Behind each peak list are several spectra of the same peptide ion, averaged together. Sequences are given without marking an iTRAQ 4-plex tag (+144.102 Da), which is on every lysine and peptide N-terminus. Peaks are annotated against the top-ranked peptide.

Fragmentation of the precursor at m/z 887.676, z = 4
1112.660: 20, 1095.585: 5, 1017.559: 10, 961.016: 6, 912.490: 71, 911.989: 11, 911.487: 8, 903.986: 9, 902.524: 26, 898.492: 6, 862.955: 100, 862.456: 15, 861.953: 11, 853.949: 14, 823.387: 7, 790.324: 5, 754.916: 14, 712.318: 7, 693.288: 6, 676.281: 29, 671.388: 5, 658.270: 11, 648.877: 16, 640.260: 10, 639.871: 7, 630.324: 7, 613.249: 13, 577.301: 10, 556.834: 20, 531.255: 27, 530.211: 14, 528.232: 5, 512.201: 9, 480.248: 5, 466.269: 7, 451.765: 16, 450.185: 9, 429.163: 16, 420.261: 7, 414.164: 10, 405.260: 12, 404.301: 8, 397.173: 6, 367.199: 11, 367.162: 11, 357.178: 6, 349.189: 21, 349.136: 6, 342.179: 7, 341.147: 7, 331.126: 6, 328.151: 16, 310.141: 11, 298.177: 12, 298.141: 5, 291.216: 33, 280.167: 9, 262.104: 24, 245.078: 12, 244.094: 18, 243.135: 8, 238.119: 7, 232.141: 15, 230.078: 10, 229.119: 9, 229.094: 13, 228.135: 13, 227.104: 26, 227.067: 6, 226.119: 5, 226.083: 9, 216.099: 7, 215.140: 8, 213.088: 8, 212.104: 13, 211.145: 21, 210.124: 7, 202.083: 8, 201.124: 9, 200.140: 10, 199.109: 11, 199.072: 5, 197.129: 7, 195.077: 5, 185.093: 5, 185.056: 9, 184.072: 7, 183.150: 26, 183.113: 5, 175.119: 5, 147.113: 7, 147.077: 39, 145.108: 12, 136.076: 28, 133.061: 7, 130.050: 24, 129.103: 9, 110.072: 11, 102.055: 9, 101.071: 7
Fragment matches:
| m/z | ion |
|---|---|
| 147.077 | y(1) +Q |
| 262.104 | y(2) +D |
| 349.136 | y(3) +S |
| 450.185 | y(4) +T |
| 676.281 | y(6) +PE |
| 790.324 | y(7) +N |
| 232.141 | b(1) +S |
| 531.255 | b(4) +PSD |
| 630.324 | b(5) +V |
| 902.524 | b(6) +K |
| 451.765 | b(6)²⁺ |
| 1112.660 | b(8) +PL |
| 556.834 | b(8)²⁺ |
| 648.877 | b(10)²⁺ +PS |
| 754.916 | b(12)²⁺ +PD |
| 862.955 | b(14)²⁺ +TD |
| 912.490 | b(15)²⁺ +V |
| 961.016 | b(16)²⁺ +P |
| 1017.559 | b(17)²⁺ +L |
| 130.050 | y(1)-NH3 |
| 244.094 | y(2)-H2O |
| 245.078 | y(2)-NH3 |
| 331.126 | y(3)-H2O |
| 658.270 | y(6)-H2O |
| 639.871 | b(10)-H2O²⁺ |
| 853.949 | b(14)-H2O²⁺ |
| 183.113 | internal LS-H2O |
| 183.150 | internal PL-CO |
| 185.093 | internal PS |
| 197.129 | internal VP |
| 199.109 | internal PE-CO |
| 201.124 | internal LS |
| 211.145 | internal PL |
| 212.104 | internal NP |
| 213.088 | internal PD |
| 215.140 | internal EI-CO |
| 227.104 | internal PE |
| 229.119 | internal VE |
| 243.135 | internal EI |
| 280.167 | internal LPS-H2O |
| 298.177 | internal LPS |
| 310.141 | internal PET-H2O |
| 328.151 | internal PET |
| 341.147 | internal ENP |
| 357.178 | internal IEN |
| 397.173 | internal PSPD |
| 429.163 | internal PDTD |
| 528.232 | internal PDTDV |
| 530.211 | internal PETSD |
| 613.249 | internal PSPDTD |
| 671.388 | internal PSDVK |
| 693.288 | internal PLSS(+79.97)VE |
| 101.071 | immonium Q |
| 102.055 | immonium E |
| 145.108 | tag ion |
Proposed sequence: SPSDVKPLPSPDTDVPLSS(+79.97)VEIENPETSDQ, low, 50% or SPSDVKPLPSPDTDVPLS(+79.97)SVEIENPETSDQ, low, 45%
Localization is not certain.

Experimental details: Organism: Plasmodium falciparum. Fragmented by HCD.